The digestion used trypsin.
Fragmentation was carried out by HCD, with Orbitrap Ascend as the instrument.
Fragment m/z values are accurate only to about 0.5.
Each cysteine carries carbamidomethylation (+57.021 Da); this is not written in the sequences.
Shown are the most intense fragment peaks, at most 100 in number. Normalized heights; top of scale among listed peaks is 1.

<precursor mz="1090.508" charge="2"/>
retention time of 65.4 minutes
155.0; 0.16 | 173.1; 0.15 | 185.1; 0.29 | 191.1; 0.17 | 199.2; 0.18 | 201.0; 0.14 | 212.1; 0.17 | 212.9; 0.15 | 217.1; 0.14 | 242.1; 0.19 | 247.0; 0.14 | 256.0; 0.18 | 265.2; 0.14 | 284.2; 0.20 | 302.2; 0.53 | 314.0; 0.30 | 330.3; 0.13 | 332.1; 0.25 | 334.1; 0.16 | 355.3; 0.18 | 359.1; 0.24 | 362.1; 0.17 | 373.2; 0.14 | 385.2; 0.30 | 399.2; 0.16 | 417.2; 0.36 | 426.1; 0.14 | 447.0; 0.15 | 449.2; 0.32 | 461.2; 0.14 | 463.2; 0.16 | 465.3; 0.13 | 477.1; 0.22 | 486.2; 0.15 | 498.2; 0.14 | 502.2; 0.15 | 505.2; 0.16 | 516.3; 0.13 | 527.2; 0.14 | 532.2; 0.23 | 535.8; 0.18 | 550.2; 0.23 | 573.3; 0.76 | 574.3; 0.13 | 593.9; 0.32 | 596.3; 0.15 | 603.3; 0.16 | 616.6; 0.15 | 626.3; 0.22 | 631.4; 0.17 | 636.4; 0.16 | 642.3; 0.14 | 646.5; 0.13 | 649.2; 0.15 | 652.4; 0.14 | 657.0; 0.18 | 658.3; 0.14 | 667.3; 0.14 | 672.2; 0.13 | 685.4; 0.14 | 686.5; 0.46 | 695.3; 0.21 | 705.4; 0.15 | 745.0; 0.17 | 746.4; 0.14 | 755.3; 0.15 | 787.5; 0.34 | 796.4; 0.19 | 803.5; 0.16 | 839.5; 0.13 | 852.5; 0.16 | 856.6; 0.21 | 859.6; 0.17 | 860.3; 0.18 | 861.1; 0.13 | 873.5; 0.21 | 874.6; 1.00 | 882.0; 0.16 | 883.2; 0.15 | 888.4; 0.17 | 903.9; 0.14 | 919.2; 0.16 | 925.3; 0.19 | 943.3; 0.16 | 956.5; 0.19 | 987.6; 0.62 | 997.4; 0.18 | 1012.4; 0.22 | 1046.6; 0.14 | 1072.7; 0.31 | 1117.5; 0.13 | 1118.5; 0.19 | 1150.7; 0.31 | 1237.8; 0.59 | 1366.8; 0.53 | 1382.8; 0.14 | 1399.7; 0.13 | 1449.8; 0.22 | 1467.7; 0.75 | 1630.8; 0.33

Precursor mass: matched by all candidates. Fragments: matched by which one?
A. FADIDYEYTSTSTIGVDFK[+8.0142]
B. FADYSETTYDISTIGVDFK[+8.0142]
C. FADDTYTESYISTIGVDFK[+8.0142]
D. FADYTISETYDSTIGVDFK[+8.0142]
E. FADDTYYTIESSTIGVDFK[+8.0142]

C, which is FADDTYTESYISTIGVDFK[+8.0142].

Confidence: very high
Ions assigned:
mz,ion
155.0,y1
191.1,a2
201.0,b2-H2O
284.2,y2-H2O
302.2,y2
334.1,b3
399.2,y3-H2O
417.2,y3
449.2,b4
516.3,y4
532.2,b5-H2O
550.2,b5
573.3,y5
574.3,y5 13C
685.4,a6
686.5,y6
695.3,b6-H2O
787.5,y7
796.4,b7-H2O
874.6,y8
925.3,b8-H2O
943.3,b8
987.6,y9
1012.4,b9-H2O
1150.7,y10
1237.8,y11
1366.8,y12
1467.7,y13
1630.8,y14